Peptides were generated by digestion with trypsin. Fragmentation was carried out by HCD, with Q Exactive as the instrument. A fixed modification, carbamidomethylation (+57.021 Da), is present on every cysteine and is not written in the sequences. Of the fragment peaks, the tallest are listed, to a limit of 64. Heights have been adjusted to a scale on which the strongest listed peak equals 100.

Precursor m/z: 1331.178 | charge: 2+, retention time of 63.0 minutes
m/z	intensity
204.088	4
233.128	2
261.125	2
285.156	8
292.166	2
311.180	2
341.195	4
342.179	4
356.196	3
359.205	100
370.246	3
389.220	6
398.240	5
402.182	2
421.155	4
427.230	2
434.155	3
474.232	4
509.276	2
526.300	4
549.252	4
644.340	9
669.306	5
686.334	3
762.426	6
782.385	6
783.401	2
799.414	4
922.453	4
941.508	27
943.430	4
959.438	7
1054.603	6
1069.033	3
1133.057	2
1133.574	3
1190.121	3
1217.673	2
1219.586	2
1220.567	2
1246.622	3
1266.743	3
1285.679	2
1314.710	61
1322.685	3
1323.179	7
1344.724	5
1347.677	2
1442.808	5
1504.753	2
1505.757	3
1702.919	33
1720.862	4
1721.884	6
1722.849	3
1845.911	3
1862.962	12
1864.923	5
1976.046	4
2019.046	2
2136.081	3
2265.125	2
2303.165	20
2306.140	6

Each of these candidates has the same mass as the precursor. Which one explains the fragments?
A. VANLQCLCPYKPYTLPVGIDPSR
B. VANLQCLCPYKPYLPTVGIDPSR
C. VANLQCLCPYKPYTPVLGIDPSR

B, peptide VANLQCLCPYKPYLPTVGIDPSR.

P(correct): 0.99
Ions assigned:
| m/z | ion |
|---|---|
| 233.128 | int(PY-CO) |
| 261.125 | int(PY) |
| 285.156 | b3 |
| 292.166 | int(YK) |
| 341.195 | y3-H2O |
| 342.179 | y3-NH3 |
| 356.196 | int(NLQ) |
| 359.205 | y3 |
| 370.246 | a4 |
| 389.220 | int(PYK) |
| 398.240 | b4 |
| 402.182 | int(LQC) |
| 421.155 | int(CPY) |
| 427.230 | int(ANLQ) |
| 434.155 | int(CLC) |
| 474.232 | y4 |
| 509.276 | b5-NH3 |
| 526.300 | b5 |
| 549.252 | int(CPYK) |
| 644.340 | y6 |
| 669.306 | b6-NH3 |
| 686.334 | b6 |
| 762.426 | int(PYKPYL) |
| 782.385 | b7-NH3 |
| 799.414 | b7 |
| 941.508 | y9 |
| 959.438 | b8 |
| 1054.603 | y10 |
| 1217.673 | y11 |
| 1314.710 | y12 |
| 1322.685 | prec-NH3^2 |
| 1323.179 | prec-NH3^2 13C |
| 1347.677 | b11 |
| 1442.808 | y13 |
| 1702.919 | y15 |
| 1720.862 | b14 |
| 1845.911 | y16-NH3 |
| 1862.962 | y16 |
| 1976.046 | y17 |
| 2136.081 | y18 |
| 2303.165 | b20 |